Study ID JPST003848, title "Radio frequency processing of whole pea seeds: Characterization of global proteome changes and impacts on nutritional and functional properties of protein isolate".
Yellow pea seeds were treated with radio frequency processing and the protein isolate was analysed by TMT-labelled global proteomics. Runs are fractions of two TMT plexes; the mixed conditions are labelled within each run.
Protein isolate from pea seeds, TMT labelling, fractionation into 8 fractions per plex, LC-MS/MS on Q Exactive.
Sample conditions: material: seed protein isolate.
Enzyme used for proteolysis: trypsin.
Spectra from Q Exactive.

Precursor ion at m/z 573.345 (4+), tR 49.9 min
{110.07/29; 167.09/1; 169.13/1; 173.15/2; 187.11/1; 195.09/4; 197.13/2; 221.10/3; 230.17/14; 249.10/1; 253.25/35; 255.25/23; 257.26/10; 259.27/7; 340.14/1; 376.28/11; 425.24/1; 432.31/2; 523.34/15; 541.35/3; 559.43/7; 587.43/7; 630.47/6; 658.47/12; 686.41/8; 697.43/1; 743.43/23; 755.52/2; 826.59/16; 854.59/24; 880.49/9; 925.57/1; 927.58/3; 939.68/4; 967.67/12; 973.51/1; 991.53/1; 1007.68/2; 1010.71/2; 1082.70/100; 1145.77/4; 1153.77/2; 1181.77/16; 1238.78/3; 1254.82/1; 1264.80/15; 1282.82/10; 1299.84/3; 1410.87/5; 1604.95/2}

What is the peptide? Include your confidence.
[TMT6plex]-K[TMT6plex]APVIDVTQHGYFK[TMT6plex] (almost certain, 99%)

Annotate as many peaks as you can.
110.07 immonium H, 167.09 internal HG-CO, 169.13 internal PV-CO, 195.09 internal HG, 197.13 internal PV, 230.17 cleaved tag, 376.28 y1, 425.24 internal PVID, 523.34 y2, 559.43 a1, 587.43 b1, 630.47 a2, 658.47 b2, 686.41 y3, 697.43 b9-NH3(2+), 743.43 y4, 755.52 b3, 826.59 a4, 854.59 b4, 880.49 y5, 939.68 a5, 967.67 b5, 991.53 y6-NH3, 1082.70 b6, 1153.77 a7, 1181.77 b7, 1254.82 a8, 1264.80 b8-H2O, 1282.82 b8, 1410.87 b9, 1604.95 b11

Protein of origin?
60S ribosomal protein L27a-3 (KIW84_045217, A0A9D5ATY2, Pisum sativum), residues 95 to 108 (other genes whose proteins hold it: 2).

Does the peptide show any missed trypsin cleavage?
Cleavage was missed after K1, for a total of 1.